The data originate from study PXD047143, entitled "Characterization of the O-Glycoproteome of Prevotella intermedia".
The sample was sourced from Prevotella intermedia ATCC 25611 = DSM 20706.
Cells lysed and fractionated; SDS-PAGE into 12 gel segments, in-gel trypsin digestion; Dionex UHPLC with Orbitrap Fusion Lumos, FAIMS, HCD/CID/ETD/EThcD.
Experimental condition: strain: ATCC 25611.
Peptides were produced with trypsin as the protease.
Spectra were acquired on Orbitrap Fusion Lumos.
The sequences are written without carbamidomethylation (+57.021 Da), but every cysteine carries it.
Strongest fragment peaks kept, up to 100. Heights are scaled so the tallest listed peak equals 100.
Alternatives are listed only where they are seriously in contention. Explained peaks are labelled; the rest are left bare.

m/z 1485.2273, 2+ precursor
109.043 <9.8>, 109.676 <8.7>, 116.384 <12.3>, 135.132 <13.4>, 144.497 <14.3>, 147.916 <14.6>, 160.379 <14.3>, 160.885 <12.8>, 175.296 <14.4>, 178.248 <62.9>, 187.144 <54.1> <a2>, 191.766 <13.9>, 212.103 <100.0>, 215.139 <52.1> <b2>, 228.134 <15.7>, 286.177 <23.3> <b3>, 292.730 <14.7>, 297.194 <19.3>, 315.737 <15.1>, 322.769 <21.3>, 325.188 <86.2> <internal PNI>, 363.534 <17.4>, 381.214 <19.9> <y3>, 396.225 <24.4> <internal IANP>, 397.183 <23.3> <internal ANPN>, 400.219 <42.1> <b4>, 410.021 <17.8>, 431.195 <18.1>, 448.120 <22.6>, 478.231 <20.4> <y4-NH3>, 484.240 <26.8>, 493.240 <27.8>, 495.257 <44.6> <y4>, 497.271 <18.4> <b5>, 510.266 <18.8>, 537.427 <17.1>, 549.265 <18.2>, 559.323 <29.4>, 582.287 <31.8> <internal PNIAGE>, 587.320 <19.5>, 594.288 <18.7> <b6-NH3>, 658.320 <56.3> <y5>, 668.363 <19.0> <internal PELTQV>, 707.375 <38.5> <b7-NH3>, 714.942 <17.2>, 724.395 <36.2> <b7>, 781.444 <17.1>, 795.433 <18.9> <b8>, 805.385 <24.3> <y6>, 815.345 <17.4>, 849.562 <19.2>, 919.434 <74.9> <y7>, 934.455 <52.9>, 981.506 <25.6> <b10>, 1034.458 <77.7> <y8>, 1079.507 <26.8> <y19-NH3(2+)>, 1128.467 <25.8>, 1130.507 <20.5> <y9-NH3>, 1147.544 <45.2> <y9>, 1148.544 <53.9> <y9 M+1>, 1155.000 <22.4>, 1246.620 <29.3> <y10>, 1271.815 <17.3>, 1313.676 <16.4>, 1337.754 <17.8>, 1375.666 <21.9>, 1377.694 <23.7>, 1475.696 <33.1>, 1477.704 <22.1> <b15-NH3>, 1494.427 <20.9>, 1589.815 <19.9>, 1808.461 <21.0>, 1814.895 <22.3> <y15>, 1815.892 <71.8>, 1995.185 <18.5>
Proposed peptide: TIANPNIAGESSPELTQVIDNFYNFSK [firm, 99%]
Modified residues: none | Calculated mass: 2968.4454 Da | Precursor error: -1.8 ppm | Bond coverage: 16 of 26 | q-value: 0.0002 | Stretches of unproven order: T1-I2, N6-I7, G9-E10, P13-Q17, F25-K27